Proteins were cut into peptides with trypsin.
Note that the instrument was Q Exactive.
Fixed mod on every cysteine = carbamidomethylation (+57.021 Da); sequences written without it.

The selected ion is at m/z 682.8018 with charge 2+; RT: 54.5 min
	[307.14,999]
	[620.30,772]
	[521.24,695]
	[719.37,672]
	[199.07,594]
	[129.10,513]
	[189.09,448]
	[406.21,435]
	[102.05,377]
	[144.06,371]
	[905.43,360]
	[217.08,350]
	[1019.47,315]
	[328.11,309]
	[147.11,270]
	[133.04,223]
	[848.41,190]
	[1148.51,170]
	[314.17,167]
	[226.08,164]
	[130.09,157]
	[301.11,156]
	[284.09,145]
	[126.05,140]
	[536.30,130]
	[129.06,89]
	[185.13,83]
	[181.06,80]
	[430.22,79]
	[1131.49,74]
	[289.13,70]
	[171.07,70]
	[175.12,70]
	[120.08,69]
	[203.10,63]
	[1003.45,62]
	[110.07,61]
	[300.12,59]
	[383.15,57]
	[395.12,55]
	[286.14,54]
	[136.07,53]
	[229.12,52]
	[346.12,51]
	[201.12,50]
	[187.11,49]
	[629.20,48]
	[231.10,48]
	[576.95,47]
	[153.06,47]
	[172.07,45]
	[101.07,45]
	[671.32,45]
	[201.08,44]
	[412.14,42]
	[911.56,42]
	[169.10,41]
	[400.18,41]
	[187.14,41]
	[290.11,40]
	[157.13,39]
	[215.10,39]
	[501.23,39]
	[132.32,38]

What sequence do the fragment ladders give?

With a charge of 2+, the precursor at m/z 682.8018 amounts to 1363.589 Da as a neutral molecule.

y series, read from the C-terminus, starting from water plus a proton (19.018):
y1 147.11: +128.09 = K
y2 307.14: +160.03 = C(+57.02)
y3 406.21: +99.07 = V
y4 521.24: +115.03 = D
y5 620.30: +99.06 = V
y6 719.37: +99.07 = V
y7 848.41: +129.04 = E
y8 905.43: +57.02 = G
y9 1019.47: +114.04 = N
y10 1148.51: +129.04 = E
Spacing between the final y ion and MH+: 216.09 = a gap consistent with D + T, or E + S

The b ions, taken from the N-terminus, build up from a proton (1.007):
b2 217.08: +216.07 = a gap consistent with D + T, or E + S
b3 346.12: +129.04 = E

The steps fix [216.07]ENGEVVDVCK, where a mass stands for residues that they leave open.

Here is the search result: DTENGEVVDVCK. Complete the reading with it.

DT accounts for the 216.07 gap (calc. 216.075).
Peptide mass: 1363.593 Da (calculated).

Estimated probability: 99%
Fragment ions:
y2: 307.14
y5: 620.30
y4: 521.24
y6: 719.37
b2-H2O: 199.07
y1-H2O: 129.10
a2: 189.09
y3: 406.21
immonium E: 102.05
y8: 905.43
b2: 217.08
y9: 1019.47
b3-H2O: 328.11
y1: 147.11
immonium C(cam): 133.04
y7: 848.41
y10: 1148.51
internal VVD: 314.17
y1-NH3: 130.09
internal ENG: 301.11
y10-NH3: 1131.49
y2-H2O: 289.13
internal TE-CO: 203.10
internal GEV: 286.14
internal EV: 229.12
b3: 346.12
internal EV-CO: 201.12
internal VD-CO: 187.11
b6-NH3: 629.20
internal TE: 231.10
internal NG: 172.07
y2-NH3: 290.11
internal VD: 215.10